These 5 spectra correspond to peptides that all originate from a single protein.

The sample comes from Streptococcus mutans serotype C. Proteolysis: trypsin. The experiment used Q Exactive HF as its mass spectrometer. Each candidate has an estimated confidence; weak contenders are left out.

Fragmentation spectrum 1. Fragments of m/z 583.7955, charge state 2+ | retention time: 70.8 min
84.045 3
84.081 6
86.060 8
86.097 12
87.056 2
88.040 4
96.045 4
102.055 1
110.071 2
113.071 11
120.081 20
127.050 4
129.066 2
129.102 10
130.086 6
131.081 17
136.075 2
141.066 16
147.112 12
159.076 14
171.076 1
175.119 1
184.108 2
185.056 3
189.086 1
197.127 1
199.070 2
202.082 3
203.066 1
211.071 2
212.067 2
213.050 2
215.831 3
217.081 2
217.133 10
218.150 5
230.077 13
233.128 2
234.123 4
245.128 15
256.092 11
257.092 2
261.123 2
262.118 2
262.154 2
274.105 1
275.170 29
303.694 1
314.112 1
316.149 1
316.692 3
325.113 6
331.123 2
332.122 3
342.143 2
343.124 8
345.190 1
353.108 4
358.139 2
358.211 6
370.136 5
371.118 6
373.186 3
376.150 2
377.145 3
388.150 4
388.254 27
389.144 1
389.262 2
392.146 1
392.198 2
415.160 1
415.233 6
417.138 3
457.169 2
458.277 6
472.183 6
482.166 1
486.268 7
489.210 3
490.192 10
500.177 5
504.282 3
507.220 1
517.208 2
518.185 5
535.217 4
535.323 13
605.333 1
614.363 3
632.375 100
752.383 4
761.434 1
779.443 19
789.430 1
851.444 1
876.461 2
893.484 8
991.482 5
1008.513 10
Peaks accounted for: 84.08 imm. K-NH3 | 86.10 imm. L/I | 87.06 imm. N | 88.04 imm. D | 120.08 imm. F | 129.07 GA internal | 129.10 y1-H2O | 130.09 y1-NH3 | 131.08 a2 | 141.07 b2-H2O | 147.11 y1 | 159.08 b2 | 189.09 TD-CO internal | 199.07 TD-H2O internal | 202.08 DN-CO internal | 217.08 TD internal | 217.13 FP-CO internal | 218.15 y2 | 230.08 DN internal | 234.12 NF-CO internal | 245.13 FP internal | 256.09 b3-H2O | 262.12 NF internal | 274.11 b3 | 275.17 y3 | 316.69 y6++ | 331.12 TDN internal | 358.21 PFL internal | 370.14 b4-H2O | 371.12 b4-NH3 | 377.15 DNF internal | 388.25 y4 | 392.20 FPF internal | 415.23 PFLG internal | 486.27 PFLGA internal | 507.22 a5 | 517.21 b5-H2O | 518.19 b5-NH3 | 535.22 b5 | 535.32 y5 | 632.38 y6 | 779.44 y7 | 876.46 y8-NH3 | 893.48 y8 | 991.48 y9-NH3 | 1008.51 y9
Leading candidate: GTDNFPFLGAK
Certainty: firm

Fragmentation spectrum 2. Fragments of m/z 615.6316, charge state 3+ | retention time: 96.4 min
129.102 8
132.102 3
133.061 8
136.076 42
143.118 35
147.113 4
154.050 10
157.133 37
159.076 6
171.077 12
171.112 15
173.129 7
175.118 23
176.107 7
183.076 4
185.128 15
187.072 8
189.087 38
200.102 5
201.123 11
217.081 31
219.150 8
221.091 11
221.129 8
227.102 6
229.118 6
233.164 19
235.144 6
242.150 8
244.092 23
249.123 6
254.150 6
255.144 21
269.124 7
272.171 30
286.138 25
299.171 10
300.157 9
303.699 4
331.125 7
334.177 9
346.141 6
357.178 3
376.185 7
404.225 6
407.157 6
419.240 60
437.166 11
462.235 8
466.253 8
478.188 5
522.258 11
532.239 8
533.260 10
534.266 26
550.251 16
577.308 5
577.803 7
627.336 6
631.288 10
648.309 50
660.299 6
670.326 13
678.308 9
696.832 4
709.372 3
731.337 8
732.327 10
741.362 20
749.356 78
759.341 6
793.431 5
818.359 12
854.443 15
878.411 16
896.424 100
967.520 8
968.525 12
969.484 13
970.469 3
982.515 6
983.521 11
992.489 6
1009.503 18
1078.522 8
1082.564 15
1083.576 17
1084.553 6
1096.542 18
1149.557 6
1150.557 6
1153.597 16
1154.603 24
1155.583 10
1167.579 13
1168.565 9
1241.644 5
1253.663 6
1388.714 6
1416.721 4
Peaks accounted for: 136.08 imm. Y | 143.12 GL-CO internal | 159.08 AS internal | 171.11 GL internal | 173.13 SI-CO internal | 175.12 y1 | 189.09 a2 | 200.10 QA internal | 201.12 SI internal | 217.08 b2 | 221.09 YG internal | 221.13 FT-CO internal | 242.15 LQ internal | 249.12 FT internal | 255.14 y2-NH3 | 272.17 y2 | 299.17 GLQ internal | 331.13 TND internal | 334.18 YGL internal | 419.24 y3 | 437.17 b4 | 462.24 YGLQ internal | 522.26 a5 | 532.24 b5-H2O | 534.27 y4 | 550.25 b5 | 631.29 y5-NH3 | 648.31 y5 | 660.30 b6-H2O | 678.31 b6 | 731.34 b7-H2O | 818.36 b8-H2O | 878.41 y7-H2O | 896.42 y7 | 992.49 y8-NH3 | 1009.50 y8 | 1078.52 b10-H2O | 1149.56 y10-H2O | 1150.56 y10-NH3 | 1167.58 y10
Leading candidate: SEYGLQASIFTNDFPR
Certainty: firm

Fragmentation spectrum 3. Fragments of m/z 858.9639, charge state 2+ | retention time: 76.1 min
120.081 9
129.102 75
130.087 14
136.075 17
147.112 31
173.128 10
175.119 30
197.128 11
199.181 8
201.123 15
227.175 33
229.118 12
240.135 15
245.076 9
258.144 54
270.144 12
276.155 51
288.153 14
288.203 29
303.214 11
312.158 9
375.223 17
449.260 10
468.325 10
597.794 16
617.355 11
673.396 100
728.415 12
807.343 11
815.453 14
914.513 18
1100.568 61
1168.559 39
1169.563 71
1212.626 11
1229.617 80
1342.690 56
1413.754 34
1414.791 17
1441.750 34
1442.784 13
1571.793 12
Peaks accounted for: 129.10 y1-H2O | 130.09 y1-NH3 | 147.11 y1 | 201.12 VE-CO internal | 229.12 VE internal | 245.08 DE internal | 258.14 y2-H2O | 276.16 y2 | 375.22 y3 | 468.33 b4 | 617.36 y5 | 728.42 b6 | 815.45 b7 | 914.51 b8 | 1100.57 b10 | 1229.62 b11 | 1342.69 b12 | 1441.75 b13
Leading candidate: RVLVMESVADELVEK
Certainty: firm

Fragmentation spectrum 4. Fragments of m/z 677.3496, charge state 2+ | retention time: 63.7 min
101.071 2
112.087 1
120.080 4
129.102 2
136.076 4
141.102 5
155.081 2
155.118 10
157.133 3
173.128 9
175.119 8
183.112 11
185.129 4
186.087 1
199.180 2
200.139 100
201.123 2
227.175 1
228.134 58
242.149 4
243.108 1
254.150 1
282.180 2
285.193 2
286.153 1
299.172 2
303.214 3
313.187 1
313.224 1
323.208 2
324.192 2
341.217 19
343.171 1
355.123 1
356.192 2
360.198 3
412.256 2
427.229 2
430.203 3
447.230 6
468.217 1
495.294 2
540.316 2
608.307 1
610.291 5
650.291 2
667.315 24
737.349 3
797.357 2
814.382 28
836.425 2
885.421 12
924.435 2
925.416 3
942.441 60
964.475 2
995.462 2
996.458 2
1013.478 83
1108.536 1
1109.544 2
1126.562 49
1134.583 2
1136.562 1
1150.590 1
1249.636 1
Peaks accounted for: 101.07 imm. Q | 112.09 imm. R-NH3 | 120.08 imm. F | 136.08 imm. Y | 157.13 IA-CO internal | 175.12 y1 | 185.13 IA internal | 186.09 GQ internal | 199.18 II-CO internal | 200.14 a2 | 227.18 II internal | 228.13 b2 | 242.15 IAG internal | 286.15 y2-NH3 | 313.19 IAGA internal | 313.22 a3 | 323.21 b3-H2O | 324.19 b3-NH3 | 341.22 b3 | 343.17 y3-NH3 | 360.20 y3 | 412.26 b4 | 430.20 y4-NH3 | 447.23 y4 | 540.32 b6 | 610.29 y5 | 650.29 y6-NH3 | 667.32 y6 | 797.36 y7-NH3 | 814.38 y7 | 885.42 y8 | 924.44 y9-H2O | 925.42 y9-NH3 | 942.44 y9 | 995.46 y10-H2O | 996.46 y10-NH3 | 1013.48 y10 | 1109.54 y11-NH3 | 1126.56 y11
Leading candidate: NIIAGAFGYSGQR
Certainty: firm

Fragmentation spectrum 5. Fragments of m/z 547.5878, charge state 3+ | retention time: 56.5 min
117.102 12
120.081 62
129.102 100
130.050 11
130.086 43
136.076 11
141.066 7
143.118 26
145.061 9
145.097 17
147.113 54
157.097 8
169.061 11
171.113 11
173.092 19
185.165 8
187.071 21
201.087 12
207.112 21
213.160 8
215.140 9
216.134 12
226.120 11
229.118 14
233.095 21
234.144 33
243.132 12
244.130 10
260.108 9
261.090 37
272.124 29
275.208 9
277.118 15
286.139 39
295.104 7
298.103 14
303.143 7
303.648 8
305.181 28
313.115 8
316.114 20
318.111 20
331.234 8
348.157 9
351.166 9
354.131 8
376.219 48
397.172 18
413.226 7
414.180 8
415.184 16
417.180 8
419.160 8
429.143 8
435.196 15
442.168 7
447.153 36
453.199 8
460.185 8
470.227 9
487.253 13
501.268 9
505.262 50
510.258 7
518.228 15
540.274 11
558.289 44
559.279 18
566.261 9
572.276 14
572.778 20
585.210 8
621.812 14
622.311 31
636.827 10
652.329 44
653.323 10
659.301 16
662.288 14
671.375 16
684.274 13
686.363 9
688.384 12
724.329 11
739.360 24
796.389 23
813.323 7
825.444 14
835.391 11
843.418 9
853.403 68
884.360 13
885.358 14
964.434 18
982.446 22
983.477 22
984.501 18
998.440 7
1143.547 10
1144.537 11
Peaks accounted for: 120.08 imm. F | 129.10 y1-H2O | 130.09 y1-NH3 | 147.11 y1 | 216.13 y2-H2O | 233.10 a2 | 234.14 y2 | 244.13 y5-H2O++ | 261.09 b2 | 272.12 EAA internal | 286.14 GEV internal | 298.10 EGE-H2O internal | 305.18 y3 | 316.11 EGE internal | 318.11 b3 | 348.16 FEA internal | 376.22 y4 | 415.18 EGEV internal | 419.16 a4 | 429.14 b4-H2O | 447.15 b4 | 487.25 y5-H2O | 505.26 y5 | 652.33 y6 | 653.32 y13-H2O++ | 659.30 b6 | 739.36 y7 | 796.39 y8 | 835.39 y9-H2O | 853.40 y9 | 964.43 y10-H2O | 982.45 y10
Leading candidate: MEGEVLEGGSFEAASK
Certainty: firm
Likely also present: KTAEAGLDGVVC[Carbamidomethyl]SAHEVEAIK [z=4] - 331.23 y3 | 501.27 b5 | 558.29 b6 | 671.38 b7 | 688.38 y6 | 825.44 y7 | 843.42 b9 | 1143.55 y10

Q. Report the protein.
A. NADP-dependent glyceraldehyde-3-phosphate dehydrogenase (gapN, Q59931).

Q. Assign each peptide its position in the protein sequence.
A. MEGEVLEGGSFEAASK (118-133), NIIAGAFGYSGQR (271-283), RVLVMESVADELVEK (289-303), SEYGLQASIFTNDFPR (401-416), GTDNFPFLGAK (438-448).

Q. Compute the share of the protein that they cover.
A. Coverage by residue: 71 of 475 (15%).